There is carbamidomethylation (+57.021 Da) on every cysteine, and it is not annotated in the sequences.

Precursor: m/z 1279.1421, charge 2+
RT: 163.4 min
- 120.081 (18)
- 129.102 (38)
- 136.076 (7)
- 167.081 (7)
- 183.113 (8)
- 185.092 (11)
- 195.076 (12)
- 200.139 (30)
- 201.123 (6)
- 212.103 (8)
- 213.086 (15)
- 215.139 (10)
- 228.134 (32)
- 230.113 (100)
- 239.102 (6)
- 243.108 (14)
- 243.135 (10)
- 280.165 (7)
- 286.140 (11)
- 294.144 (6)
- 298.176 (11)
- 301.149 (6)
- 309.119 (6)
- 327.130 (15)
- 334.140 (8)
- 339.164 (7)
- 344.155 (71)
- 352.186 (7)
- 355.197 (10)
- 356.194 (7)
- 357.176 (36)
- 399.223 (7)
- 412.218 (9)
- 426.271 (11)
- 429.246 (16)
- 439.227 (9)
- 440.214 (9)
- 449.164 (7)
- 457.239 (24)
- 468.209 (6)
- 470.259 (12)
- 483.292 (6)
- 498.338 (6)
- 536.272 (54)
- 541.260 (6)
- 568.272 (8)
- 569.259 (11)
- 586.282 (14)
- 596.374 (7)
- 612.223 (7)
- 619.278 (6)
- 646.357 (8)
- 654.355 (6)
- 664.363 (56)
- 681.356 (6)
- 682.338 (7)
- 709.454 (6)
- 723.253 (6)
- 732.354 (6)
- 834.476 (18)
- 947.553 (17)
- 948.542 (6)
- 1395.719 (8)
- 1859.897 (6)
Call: TQNIELTAQYDFADLGIKPSLGY (confidence 99%)
Chemical formula: C116H177N27O38
Calculated mass: 2556.2748 Da
Precursor mass error: -2.0 ppm
Explained intensity: 83%
Observed mass: 2556.270 Da
Specificity: one end was not made by the enzyme
Order not fixed by the main ion series: T1-Q2, L6-Y10, D11-D14, G16-I17, P19-S20, G22-Y23
Fragment annotation: immonium F 120.081, immonium Y 136.076, int PS-H2O 167.081, int SL-H2O 183.113, int PS 185.092, int NI-CO 200.139, int SL 201.123, b2-H2O 212.103, b2-NH3 213.086, int LT 215.139, int NI 228.134, b2 230.113, y2 239.102, int QN 243.108, int IE 243.135, int PSL-H2O 280.165, int DLG 286.140, int PSL 298.176, int TAQ 301.149, b3-NH3 327.130, int DFA 334.140, int NIE-H2O 339.164, b3 344.155, y3 352.186, int PSLG 355.197, int QNI 356.194, int NIE 357.176, int DLGI 399.223, int IKPS 426.271, a4 429.246, b4-NH3 440.214, int DFAD 449.164, b4 457.239, int NIEL 470.259, y5 536.272, b5-H2O 568.272, b5-NH3 569.259, b5 586.282, y6-H2O 646.357, y6 664.363, b6-H2O 681.356, b6-NH3 682.338, y8 834.476, y9 947.553, y13 1395.719

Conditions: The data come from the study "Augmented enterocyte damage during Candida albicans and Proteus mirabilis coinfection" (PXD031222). Organisms in this study: Candida albicans and Proteus mirabilis HI4320. Sample details: strain: HI4320; medium: KBM cell culture medium; treatment: none (unconditioned medium); time: 5 h. The proteins were cleaved with trypsin. Note that the instrument was Q Exactive HF.